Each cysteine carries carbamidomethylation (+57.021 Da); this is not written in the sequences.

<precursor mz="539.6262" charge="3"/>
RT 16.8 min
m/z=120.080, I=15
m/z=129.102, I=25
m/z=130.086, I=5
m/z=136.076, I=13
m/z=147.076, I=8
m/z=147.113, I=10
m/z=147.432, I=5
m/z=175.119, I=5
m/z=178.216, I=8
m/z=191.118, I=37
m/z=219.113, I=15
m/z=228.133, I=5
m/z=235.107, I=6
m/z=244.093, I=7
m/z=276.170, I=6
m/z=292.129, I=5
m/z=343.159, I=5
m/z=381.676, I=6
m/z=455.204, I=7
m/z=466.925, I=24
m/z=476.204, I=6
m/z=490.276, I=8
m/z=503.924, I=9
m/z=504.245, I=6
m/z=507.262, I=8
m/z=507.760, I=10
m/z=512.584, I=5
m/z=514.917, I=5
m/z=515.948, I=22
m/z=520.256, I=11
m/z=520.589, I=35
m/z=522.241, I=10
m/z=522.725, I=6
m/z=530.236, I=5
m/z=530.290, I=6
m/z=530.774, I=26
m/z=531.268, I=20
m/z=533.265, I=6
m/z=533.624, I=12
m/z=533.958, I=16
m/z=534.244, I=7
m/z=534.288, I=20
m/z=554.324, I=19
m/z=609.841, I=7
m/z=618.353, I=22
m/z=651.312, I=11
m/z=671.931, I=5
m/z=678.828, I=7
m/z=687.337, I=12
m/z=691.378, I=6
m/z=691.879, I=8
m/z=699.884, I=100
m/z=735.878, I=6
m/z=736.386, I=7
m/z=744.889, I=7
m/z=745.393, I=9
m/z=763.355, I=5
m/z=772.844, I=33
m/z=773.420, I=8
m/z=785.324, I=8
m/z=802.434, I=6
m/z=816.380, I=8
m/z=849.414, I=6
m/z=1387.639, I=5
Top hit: AFYQKPNLSRHQK 99%
Modified residues: none
Calculated mass: 1615.8583 Da
Share of listed intensity explained: 50%
Backbone bonds with an ion: 6 of 12
Residues the ladder does not order: P6-Q12
What each peak is:
699.884: y11^2+
191.118: a2
129.102: y1-H2O
466.925: y11^3+
515.948: y12^3+
618.353: y10^2+
534.288: prec-H2O^3+ 13C2
554.324: y9^2+
533.958: prec-H2O^3+ 13C
219.113: b2
120.080: immonium F
136.076: immonium Y
533.624: prec-H2O^3+
147.113: y1
490.276: y8^2+
773.420: y12^2+
609.841: y10-NH3^2+
736.386: b12^2+ 13C
735.878: b12^2+
130.086: y1-NH3

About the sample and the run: Sample conditions: run type: standard. Fragmentation method: HCD. Source: synthetic peptides.